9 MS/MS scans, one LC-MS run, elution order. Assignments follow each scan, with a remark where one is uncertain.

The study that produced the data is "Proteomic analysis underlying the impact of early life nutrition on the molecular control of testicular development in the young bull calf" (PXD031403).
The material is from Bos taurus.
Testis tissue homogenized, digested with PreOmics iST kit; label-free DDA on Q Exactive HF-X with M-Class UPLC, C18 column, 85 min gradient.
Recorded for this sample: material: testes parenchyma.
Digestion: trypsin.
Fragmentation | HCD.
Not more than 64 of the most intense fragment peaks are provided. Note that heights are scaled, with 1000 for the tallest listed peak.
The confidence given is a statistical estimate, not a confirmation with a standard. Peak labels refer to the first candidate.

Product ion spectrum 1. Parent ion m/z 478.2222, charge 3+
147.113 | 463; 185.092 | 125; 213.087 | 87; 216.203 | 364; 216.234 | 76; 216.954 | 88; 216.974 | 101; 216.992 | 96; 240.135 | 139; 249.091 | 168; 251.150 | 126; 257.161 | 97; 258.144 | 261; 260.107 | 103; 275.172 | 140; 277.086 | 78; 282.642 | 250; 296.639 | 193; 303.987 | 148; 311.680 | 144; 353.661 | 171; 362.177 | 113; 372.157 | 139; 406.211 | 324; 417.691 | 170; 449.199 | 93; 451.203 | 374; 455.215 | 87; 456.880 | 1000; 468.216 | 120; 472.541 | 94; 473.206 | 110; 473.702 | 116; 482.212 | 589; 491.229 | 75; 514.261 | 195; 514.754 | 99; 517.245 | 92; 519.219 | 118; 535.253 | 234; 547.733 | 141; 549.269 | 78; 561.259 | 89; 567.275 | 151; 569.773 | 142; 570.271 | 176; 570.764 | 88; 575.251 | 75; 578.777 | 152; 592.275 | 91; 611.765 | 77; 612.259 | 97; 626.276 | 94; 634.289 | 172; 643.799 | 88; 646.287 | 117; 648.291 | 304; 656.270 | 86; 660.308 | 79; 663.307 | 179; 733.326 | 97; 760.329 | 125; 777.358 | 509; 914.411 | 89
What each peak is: -
Likeliest peptide: no confident match
Precursor neutral mass: 1431.645 Da

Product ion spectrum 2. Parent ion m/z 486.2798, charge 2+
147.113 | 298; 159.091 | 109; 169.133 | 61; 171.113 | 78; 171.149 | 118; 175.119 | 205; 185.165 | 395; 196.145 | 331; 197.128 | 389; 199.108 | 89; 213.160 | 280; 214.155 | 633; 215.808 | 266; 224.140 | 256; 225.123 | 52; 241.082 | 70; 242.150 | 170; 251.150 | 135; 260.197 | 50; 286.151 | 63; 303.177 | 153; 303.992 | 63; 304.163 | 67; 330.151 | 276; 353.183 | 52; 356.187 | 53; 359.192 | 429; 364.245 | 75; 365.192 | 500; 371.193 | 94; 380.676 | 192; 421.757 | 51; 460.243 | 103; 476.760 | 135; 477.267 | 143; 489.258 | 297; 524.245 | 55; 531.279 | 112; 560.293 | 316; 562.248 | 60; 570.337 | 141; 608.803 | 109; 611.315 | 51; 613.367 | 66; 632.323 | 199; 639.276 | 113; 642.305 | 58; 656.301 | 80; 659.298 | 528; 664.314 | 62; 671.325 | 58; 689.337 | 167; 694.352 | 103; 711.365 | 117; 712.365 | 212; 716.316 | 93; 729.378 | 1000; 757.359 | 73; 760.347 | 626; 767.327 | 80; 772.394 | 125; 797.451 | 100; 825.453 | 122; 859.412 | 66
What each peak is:
- y1, 147.11
- y2, 260.20
- y6^2+, 364.25
- y7^2+, 421.76
- b5, 611.32
- b6, 712.37
- b7, 825.45
- b6-18, 694.35
- a7, 797.45
Likeliest peptide: EDRPITIK
Probability correct: 70%
Precursor neutral mass: 970.545 Da
Probable co-eluting peptide: LHGSEDQEAWQR/3 at m/z 485.89, with y1 175.12, b2 251.15, y2 303.18, y3 489.26, b5 524.25, y4 560.29, b6 639.28, y5 689.34, b7 767.33

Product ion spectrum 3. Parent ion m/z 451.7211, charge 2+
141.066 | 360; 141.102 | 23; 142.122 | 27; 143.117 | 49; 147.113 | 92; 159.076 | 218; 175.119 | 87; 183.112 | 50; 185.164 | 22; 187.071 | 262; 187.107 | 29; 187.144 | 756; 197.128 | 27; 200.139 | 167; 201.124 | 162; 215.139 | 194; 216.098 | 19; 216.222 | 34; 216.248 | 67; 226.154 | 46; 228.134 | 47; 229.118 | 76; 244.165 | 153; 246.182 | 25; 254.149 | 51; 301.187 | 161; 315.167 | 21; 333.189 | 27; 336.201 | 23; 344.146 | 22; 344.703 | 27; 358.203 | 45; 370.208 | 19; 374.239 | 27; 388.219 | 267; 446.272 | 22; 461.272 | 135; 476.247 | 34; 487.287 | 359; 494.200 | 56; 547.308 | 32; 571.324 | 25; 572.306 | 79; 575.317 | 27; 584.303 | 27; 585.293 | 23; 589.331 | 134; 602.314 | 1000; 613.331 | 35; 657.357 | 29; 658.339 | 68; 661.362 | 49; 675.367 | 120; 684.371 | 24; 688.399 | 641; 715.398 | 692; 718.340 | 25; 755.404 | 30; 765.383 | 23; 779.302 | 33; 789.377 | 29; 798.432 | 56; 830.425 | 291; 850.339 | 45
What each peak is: -
Likeliest peptide: no reliable match
Precursor neutral mass: 901.428 Da

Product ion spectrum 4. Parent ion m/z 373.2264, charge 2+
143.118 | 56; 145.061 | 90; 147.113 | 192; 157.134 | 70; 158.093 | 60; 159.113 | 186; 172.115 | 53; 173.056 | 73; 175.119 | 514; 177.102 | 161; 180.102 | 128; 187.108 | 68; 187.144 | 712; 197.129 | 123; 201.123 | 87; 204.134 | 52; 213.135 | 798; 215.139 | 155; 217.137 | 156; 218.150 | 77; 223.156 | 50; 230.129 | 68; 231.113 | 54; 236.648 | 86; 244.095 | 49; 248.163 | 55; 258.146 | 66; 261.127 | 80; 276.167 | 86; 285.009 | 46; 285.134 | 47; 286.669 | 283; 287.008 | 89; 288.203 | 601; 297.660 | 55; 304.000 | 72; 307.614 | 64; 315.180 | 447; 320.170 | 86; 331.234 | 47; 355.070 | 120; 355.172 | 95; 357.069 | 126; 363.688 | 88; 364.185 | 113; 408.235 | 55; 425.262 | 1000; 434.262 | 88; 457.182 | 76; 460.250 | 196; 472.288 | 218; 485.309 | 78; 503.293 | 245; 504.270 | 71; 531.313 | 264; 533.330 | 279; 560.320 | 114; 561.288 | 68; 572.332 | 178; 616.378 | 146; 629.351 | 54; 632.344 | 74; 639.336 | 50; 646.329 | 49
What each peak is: -
Likeliest peptide: unidentified
Precursor neutral mass: 744.438 Da

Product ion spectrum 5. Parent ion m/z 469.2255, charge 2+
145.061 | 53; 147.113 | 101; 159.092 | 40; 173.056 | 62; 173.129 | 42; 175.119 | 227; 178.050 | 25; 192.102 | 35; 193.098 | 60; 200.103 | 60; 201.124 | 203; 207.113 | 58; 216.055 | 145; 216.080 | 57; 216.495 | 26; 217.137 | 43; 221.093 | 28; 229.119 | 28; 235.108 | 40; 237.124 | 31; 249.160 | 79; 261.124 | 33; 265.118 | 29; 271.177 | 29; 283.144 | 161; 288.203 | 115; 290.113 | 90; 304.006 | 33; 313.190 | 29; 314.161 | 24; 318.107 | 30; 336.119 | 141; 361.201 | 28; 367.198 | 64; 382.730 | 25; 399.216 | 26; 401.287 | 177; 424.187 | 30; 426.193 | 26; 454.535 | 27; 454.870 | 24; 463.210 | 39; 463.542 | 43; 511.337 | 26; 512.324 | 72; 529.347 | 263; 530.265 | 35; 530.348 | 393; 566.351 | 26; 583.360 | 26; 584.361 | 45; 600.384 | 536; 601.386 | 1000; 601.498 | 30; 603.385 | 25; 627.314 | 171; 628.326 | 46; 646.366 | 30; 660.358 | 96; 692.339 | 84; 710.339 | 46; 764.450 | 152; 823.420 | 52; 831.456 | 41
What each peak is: -
Likeliest peptide: no reliable match
Precursor neutral mass: 936.436 Da

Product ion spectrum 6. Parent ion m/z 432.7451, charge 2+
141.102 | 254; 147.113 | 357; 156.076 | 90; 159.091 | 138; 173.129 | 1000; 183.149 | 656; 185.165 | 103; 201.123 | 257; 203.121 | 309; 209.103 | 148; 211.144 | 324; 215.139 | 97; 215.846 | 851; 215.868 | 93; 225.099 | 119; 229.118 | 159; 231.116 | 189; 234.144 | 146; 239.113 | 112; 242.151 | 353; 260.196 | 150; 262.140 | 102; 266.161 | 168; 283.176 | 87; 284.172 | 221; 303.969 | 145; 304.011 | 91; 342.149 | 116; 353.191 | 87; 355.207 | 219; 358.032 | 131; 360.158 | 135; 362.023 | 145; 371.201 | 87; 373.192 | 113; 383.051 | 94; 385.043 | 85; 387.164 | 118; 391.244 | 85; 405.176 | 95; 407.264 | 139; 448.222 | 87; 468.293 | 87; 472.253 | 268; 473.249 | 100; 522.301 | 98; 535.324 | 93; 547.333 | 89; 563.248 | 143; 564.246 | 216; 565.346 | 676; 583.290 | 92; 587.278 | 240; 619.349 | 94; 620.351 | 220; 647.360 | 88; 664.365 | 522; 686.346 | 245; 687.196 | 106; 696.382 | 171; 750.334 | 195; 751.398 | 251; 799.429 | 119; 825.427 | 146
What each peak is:
- y1, 147.11
- y2, 260.20
- y3, 407.26
- y4, 535.32
- y5, 664.37
- b2, 201.12
- b5-18, 587.28
- a2, 173.13
- internal EQF-18, 387.16
- internal EQF, 405.18
Likeliest peptide: SLEQFLK
Probability correct: 75%
Precursor neutral mass: 863.476 Da
Probable co-eluting peptide: LQMVEMPLAHK/3 at m/z 432.90, with b2 242.15, y2 284.17, y3 355.21, b3 373.19, y4 468.29, y5 565.35, y6 696.38, y7 825.43

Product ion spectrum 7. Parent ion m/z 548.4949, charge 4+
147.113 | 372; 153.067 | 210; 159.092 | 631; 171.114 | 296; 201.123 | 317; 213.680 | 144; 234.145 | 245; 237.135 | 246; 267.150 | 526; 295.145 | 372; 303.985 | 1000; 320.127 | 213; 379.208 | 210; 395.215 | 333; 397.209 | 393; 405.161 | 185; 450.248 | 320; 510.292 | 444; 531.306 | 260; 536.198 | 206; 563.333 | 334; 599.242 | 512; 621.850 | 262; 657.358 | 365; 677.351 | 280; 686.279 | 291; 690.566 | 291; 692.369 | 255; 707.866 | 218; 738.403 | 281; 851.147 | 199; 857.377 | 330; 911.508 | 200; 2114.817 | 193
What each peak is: -
Likeliest peptide: no peptide assigned
Precursor neutral mass: 2189.950 Da

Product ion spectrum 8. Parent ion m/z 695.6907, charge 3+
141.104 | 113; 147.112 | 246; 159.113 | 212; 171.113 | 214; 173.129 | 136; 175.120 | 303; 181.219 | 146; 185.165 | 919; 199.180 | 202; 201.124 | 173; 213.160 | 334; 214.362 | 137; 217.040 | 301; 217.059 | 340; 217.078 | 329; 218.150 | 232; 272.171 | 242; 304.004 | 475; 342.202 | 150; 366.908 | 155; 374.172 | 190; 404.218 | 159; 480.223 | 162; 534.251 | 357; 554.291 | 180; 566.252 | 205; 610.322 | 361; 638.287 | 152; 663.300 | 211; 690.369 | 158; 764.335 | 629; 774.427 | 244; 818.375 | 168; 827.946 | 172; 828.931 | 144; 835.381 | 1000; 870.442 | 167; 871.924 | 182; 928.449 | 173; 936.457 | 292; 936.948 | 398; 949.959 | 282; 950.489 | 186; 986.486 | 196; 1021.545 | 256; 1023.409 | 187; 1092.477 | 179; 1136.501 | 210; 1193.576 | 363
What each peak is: -
Likeliest peptide: no confident match
Precursor neutral mass: 2084.050 Da

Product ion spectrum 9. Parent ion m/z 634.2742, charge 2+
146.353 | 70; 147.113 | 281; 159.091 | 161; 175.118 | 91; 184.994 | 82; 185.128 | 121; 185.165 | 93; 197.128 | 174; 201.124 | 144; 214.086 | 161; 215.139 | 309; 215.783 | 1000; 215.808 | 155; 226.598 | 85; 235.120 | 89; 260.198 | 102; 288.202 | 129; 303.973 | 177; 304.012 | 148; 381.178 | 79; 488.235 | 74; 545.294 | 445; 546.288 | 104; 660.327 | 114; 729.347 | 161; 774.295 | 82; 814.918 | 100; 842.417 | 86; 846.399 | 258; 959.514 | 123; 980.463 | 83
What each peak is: -
Likeliest peptide: no confident match
Precursor neutral mass: 1266.534 Da